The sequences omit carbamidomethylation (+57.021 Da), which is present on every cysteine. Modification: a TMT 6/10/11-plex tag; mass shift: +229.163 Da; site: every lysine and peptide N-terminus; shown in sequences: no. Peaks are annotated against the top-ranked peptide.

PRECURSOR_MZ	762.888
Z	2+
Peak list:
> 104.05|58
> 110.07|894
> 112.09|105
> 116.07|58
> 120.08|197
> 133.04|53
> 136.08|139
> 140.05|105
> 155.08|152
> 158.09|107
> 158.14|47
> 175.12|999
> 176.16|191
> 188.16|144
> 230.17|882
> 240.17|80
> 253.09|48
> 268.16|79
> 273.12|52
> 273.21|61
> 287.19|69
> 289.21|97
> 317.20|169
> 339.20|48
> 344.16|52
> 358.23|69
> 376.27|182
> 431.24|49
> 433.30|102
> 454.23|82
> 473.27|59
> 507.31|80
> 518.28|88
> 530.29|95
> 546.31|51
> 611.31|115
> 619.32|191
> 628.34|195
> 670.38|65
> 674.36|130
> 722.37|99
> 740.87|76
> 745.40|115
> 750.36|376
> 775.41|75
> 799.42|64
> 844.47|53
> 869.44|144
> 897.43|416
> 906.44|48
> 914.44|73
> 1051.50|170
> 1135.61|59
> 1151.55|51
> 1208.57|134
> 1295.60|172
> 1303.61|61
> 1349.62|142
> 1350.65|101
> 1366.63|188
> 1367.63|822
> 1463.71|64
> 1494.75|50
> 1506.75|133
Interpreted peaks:
  175.12 y1 +R
  628.34 y6
  775.41 y7 +F
  906.44 y8 +M
  1151.55 y11 +GST
  1208.57 y12 +G
  317.20 b1 +S
  431.24 b3 +GG
  518.28 b4 +S
  619.32 b5 +T
  750.36 b6 +M
  897.43 b7 +F
  1051.50 b9 +PG
  1350.65 b12 +IAD
  158.09 y1-NH3
  273.12 y2-NH3
  344.16 y3-NH3
  611.31 y6-NH3
  289.21 a1
  722.37 a6
  869.44 a7
  268.16 internal-PGI
  339.20 internal-PGIA
  454.23 internal-PGIAD
  104.05 immonium M
  112.09 immonium R-NH3
  120.08 immonium F
  230.17 tag ion
Best hit: SGGSTMFPGIADR (confidence 99%)
Mods: only the fixed ones
Chemical formula: C62[13C]4H106N17[15N]O21S
Theoretical neutral mass: 1523.7605 Da
Bonds covered: 9 of 12
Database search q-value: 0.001
Specificity: one end was not made by the enzyme

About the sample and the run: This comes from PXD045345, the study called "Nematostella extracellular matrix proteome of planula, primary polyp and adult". Organism of origin: Nematostella vectensis. Sample details: material: decellularized mesoglea (extracellular matrix). Protein cleavage by trypsin. Spectra from Q Exactive.